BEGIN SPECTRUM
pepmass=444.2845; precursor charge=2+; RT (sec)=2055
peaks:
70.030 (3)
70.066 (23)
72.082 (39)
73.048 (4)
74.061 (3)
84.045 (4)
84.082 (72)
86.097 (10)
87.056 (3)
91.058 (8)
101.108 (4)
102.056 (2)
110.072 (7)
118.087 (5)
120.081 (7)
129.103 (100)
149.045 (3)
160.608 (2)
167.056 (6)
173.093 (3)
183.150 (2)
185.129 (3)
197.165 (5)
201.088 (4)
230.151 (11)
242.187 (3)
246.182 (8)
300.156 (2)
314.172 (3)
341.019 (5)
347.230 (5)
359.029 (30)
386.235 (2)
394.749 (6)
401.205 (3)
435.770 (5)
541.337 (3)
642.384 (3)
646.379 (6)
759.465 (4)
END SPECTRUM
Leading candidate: KLAEVTKV (prob. 0.99)
Modifications: none | Elemental formula: C40H74N10O12 | Precursor error: +6.4 ppm | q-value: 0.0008 | Protein match: Ribonucleoside-diphosphate reductase large subunit (RRM1, P23921) | Observed mass: 886.554 Da
Labelled peaks: imm V (72.082), imm T (74.061), imm E-H2O (84.045), imm K-NH3 (84.082), imm L/I (86.097), a1 (101.108), imm E (102.056), y1 (118.087), b2 (242.187), y2 (246.182), internal AEV (300.156), internal LAE (314.172), y3 (347.230), internal AEVT (401.205), prec-NH3^2+ (435.770), b5 (541.337), b6 (642.384), y6 (646.379), y7 (759.465)

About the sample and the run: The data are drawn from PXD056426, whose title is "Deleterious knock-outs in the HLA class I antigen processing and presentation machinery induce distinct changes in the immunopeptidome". Biological source: Homo sapiens. The sample: strain: HAP1; material: cultured cells; extract: HLA class I immunopeptides (W6/32 immunoprecipitation). The peptides were measured without protease digestion. MS2 spectra: HCD, acquired on Q Exactive HF.